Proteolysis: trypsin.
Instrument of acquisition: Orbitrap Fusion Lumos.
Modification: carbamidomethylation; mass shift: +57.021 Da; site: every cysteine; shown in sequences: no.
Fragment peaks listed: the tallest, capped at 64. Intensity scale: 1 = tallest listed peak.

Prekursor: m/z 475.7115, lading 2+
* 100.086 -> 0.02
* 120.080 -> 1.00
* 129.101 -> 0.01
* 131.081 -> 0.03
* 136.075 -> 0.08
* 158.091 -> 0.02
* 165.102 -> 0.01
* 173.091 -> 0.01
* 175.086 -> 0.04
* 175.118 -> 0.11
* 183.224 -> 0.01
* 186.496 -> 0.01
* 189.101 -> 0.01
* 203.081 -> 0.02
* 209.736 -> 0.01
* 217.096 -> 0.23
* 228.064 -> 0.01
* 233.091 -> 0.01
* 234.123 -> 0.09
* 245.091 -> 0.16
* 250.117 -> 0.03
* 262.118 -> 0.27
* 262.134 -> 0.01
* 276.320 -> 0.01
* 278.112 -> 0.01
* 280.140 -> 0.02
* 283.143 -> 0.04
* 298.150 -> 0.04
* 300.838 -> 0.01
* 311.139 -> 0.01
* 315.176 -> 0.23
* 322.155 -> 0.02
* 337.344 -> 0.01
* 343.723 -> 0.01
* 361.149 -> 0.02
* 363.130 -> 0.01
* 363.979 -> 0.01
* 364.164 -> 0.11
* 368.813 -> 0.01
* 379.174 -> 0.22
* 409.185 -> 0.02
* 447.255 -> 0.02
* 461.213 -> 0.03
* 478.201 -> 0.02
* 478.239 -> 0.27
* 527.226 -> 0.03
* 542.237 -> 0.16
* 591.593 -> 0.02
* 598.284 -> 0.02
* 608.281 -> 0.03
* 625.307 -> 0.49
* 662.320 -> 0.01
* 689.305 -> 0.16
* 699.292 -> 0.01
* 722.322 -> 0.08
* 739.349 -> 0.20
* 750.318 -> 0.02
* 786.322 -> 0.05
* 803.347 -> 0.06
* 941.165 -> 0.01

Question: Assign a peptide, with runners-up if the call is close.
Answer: {"FNFYGM[Oxidation]R": "secure"}

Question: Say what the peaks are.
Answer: imm(F) = 120.080; y5-CH4SO = 625.307; y4-CH4SO = 478.239; b2 = 262.118; y3-CH4SO = 315.176; y3 = 379.174; y6-CH4SO = 739.349; y5 = 689.305; y4 = 542.237; b2-NH3 = 245.091; y1 = 175.118; a2 = 234.123; imm(Y) = 136.075; y6 = 803.347; y6-NH3 = 786.322; int(FY-CO) = 283.143; y1-NH3 = 158.091; b3 = 409.185; y2 = 322.155; int(FY) = 311.139